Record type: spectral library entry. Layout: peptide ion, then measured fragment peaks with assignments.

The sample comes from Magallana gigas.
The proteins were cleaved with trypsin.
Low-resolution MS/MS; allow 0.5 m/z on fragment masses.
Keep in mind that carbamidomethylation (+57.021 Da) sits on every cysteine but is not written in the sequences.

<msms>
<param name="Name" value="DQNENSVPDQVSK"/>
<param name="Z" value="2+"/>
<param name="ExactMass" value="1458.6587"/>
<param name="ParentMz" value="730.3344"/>
<mass_to_charge>487.30 584.27 599.33 600.34 601.33 608.46 614.27 615.30 622.41 628.37 645.37 647.60 655.39 663.40 671.33 673.34 674.33 677.14 681.69 685.49 686.42 688.37 689.55 690.91 694.60 695.55 697.03 698.76 699.57 700.71 701.76 703.86 705.11 706.07 707.00 708.06 709.19 710.16 711.35 712.42 713.31 714.23 715.30 716.33 717.42 718.45 719.52 721.01 721.87 752.23 753.23 769.30 770.26 771.30 772.36 787.26 788.30 811.35 812.43 859.40 883.44 973.48 995.82 1226.44</mass_to_charge>
<h>7 5 5 3 3 8 11 9 6 4 5 5 5 4 5 100 26 3 5 5 8 4 6 4 12 11 14 6 7 12 4 5 4 6 7 7 10 7 21 48 20 4 5 4 4 11 6 57 25 7 8 13 24 7 7 24 7 4 4 8 4 8 5 6</h>
<label>"" "b5-17" "" "" "" "" "" "" "" "" "" "" "y6-18" "" "b6-17" "y6" "y6 isotope" "" "" "" "" "b6" "" "" "" "" "" "" "" "" "" "" "" "" "" "" "" "" "" "" "" "" "" "" "" "" "" "p-18^2+" "" "" "" "b7-18" "b7-17" "b7-17 isotope" "y7" "b7" "b7 isotope" "" "" "y8" "" "y9" "" "b11"</label>
</msms>
ID confidence: 0.99

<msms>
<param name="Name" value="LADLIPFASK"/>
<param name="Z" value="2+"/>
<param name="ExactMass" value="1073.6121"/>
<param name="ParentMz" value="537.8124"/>
<mass_to_charge>185.14 221.18 228.18 249.20 250.21 277.19 300.27 333.28 385.36 413.30 455.41 459.39 480.48 481.19 498.33 504.26 505.16 506.36 515.99 516.83 519.06 520.15 521.11 524.36 525.49 526.32 527.64 528.43 529.24 531.09 549.31 550.34 556.38 595.32 596.33 597.31 605.67 606.36 635.29 635.92 662.44 663.54 682.62 692.07 692.95 695.30 696.43 699.05 710.36 720.61 734.39 741.33 753.69 775.47 795.41 796.44 797.43 825.35 826.33 847.47 848.49 890.49 891.52 961.53</mass_to_charge>
<h>7 16 14 19 5 6 11 8 10 17 5 7 6 9 10 11 8 7 8 8 9 23 6 7 20 64 41 100 14 8 90 9 6 12 11 9 7 9 10 14 35 6 13 65 18 5 6 21 6 9 16 7 9 14 7 20 19 49 19 22 6 52 7 8</h>
<label>"b2" "" "" "" "" "" "b3" "" "" "b4" "" "" "" "y9^2+" "a5" "" "" "" "" "" "" "" "" "" "" "b5" "" "p-18^2+" "" "" "y5" "y5 isotope" "" "" "" "" "" "" "" "" "y6" "y6 isotope" "" "" "" "" "" "" "" "" "" "" "" "y7" "" "" "" "" "" "" "" "y8" "y8 isotope" "y9"</label>
</msms>
ID confidence: 0.99